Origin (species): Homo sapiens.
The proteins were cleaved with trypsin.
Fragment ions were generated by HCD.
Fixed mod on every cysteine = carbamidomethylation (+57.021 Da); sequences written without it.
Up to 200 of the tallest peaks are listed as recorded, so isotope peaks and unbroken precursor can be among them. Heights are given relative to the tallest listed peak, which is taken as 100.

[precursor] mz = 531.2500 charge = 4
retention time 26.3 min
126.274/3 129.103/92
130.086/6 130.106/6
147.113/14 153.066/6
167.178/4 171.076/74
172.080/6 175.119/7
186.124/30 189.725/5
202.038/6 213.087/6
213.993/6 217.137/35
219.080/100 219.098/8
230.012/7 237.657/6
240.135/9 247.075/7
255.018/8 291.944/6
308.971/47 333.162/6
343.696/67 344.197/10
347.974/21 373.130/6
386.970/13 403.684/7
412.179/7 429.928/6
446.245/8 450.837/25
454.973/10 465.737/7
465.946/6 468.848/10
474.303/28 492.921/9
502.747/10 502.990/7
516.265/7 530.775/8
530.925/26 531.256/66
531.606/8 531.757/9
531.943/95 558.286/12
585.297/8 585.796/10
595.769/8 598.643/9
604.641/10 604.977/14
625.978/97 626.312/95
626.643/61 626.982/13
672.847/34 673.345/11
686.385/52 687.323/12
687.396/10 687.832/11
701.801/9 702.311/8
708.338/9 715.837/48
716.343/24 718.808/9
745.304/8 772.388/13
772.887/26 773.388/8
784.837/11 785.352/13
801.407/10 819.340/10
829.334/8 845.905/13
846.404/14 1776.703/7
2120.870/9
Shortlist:
  DMGKM(+15.99)LGGEEEKDPDAQKK 0.98
PTMs: oxidation on M5
Molecular formula: C86H144N24O34S2
Organism: Homo sapiens
Annotation:
129.103: y1-H2O
130.086: y1-NH3
130.106: y1-H2O 13C
147.113: y1
186.124: internal-GK
213.087: internal-DP
219.080: a2
237.657: y4^2
247.075: b2
333.162: internal-GKM(+15.99)
343.696: y6^2
344.197: y6^2 13C
403.684: b8^2
446.245: internal-GKM(+15.99)L
474.303: y4
585.297: y10-H2O^2
585.796: y10-NH3^2
625.978: y17^3
626.312: y17^3 13C
626.643: y17^3 13C2
626.982: y17^3 13C3
686.385: y6
687.323: y12^2
715.837: y13^2
716.343: y13^2 13C
718.808: b13^2
772.388: y14^2
801.407: y7
845.905: y15^2
846.404: y15^2 13C